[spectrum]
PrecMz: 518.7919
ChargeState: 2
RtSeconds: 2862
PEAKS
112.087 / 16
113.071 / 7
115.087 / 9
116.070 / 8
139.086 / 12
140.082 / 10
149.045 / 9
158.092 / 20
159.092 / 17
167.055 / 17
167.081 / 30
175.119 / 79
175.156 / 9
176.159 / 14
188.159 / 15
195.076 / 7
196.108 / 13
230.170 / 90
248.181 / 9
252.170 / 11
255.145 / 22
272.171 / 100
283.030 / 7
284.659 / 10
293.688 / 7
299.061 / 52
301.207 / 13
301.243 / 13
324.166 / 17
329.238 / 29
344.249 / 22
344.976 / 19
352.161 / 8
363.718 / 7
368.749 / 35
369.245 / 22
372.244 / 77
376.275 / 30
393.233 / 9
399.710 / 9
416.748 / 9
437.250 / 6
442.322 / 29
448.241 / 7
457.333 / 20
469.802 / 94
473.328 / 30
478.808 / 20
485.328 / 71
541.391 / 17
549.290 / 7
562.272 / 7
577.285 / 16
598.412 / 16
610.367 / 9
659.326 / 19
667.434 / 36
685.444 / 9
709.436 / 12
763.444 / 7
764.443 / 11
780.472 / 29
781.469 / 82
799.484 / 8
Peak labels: y1 +R at 175.12, y2 +P at 272.17, b1 +(tmt)-V at 329.24, b2 +L at 442.32, b3 +V at 541.39, b4 +G at 598.41, y1-NH3 at 158.09, y2-NH3 at 255.15, y6-H3PO4 at 610.37, b5-H3PO4 at 667.43, a1 at 301.24, parent-H3PO4++ at 469.80, imm(R-NH3) at 112.09, intact tag at 230.17
Putative peptide: (tmt)-VLVGS(ph)PR, probability 80%; or (tmt)-VIVGS(ph)PR, probability 20%
These differ only by I and L, which have the same mass.
Precursor neutral mass: 1035.569 Da

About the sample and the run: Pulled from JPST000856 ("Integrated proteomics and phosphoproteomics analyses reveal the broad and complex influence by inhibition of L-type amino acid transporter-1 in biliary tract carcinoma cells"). The sample derives from Homo sapiens. The sample: strain: KKU-213; material: biliary tract cancer cells; extract: IMAC phosphopeptide enrichment. Cleaved with trypsin. What were the spectra measured on? Q Exactive.